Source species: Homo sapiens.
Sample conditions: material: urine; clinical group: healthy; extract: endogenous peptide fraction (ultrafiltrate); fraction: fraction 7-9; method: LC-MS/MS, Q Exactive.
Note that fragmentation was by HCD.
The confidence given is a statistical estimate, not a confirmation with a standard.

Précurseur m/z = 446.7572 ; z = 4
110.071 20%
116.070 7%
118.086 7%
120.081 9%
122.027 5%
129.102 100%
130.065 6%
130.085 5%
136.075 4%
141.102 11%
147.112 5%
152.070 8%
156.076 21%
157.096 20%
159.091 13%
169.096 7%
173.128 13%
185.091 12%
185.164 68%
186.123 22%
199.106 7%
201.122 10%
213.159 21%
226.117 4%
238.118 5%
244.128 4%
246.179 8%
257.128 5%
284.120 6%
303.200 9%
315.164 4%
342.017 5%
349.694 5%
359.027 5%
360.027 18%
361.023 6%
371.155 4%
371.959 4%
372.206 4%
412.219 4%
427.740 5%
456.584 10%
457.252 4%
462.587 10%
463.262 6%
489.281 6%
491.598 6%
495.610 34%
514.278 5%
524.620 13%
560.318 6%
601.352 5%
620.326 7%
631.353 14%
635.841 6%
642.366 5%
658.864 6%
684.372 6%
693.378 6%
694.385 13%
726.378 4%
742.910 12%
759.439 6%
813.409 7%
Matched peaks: 118.086 [y1] | 159.091 [immonium W] | 185.164 [a2] | 213.159 [b2] | 246.179 [y2] | 284.120 [internal PAD] | 303.200 [y3] | 315.164 [internal ADK] | 371.155 [internal SPAD] | 371.959 [y14^4+] | 412.219 [internal PADK] | 457.252 [internal KAAW] | 463.262 [y13^3+] | 489.281 [y4] | 495.610 [y14^3+] | 524.620 [y15^3+] | 560.318 [y5] | 601.352 [y11^2+] | 631.353 [y6] | 658.864 [y12^2+] | 694.385 [y13^2+] | 742.910 [y14^2+] | 759.439 [y7]
Candidate peptides: {"VLSPADKTNVKAAWGKV": 0.99}
Molecular formula: C81H134N22O23
From protein: Hemoglobin subunit alpha (HBA1, P69905)
Species: Homo sapiens
Precursor neutral mass: 1783.000 Da
Order not fixed by the main ion series: V1-L2, K7-V10